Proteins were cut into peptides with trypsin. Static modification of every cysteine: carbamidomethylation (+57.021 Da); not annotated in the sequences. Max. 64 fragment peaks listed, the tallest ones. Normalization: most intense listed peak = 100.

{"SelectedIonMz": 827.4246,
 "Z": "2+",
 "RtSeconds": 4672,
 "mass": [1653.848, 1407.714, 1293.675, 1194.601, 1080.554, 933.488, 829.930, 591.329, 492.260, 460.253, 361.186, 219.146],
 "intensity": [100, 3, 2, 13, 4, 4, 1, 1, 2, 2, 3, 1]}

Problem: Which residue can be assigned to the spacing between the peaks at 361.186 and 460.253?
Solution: The gap comes to 99.067. The residue that fits is valine (V), residue mass 99.068.

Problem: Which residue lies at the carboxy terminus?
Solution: Arginine, i.e. R.

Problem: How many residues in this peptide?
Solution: Residue count: 14.

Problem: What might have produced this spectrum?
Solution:
* VFNVNFNDIVSMVR, 0.99

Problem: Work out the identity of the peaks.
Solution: 219.146: a2, 361.186: b3, 460.253: b4, 492.260: y4, 591.329: y5, 933.488: y8, 1080.554: y9, 1194.601: y10, 1293.675: y11, 1407.714: y12, 1653.848: precursor

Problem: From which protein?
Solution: Elongation factor 2 (fusA, A0A1N5VJN9), residues 218 to 231.